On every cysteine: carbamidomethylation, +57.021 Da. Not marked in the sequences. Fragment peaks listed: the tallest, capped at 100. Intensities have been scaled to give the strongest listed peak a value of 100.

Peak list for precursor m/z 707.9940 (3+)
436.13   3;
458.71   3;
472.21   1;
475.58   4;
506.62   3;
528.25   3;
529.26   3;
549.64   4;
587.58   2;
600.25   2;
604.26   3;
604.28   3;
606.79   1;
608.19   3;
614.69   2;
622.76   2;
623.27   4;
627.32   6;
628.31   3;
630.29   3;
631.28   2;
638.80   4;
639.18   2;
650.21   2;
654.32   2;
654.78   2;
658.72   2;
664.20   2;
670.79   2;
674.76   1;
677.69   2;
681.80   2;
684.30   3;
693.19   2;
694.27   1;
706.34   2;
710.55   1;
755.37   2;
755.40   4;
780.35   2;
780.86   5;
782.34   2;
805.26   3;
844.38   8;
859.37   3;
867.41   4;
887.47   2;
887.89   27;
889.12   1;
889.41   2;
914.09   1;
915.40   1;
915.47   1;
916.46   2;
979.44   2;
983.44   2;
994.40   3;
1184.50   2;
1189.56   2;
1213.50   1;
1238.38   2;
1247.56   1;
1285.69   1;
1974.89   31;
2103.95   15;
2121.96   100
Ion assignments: 528.25 y4 | 627.32 y5 | 915.40 y7 | 844.38 y13++ | 887.89 y14++ | 1974.89 y16 | 604.28 b10++ | 684.30 b11++ | 979.44 y16-NH3++ | 1189.56 b10-H2O | 2121.96 prec
Candidate: FSISEDRDKECQVHSER
How sure: fairly confident
Alternatives: none close
Modified residues: only the fixed ones
Chemical formula: C86H136N28O33S
Monoisotopic mass: 2120.9545 Da
Explained intensity: 57%
Cleavages seen: 7 of 16

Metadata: Proteolysis was carried out with trypsin. The measurements were made on timsTOF Pro.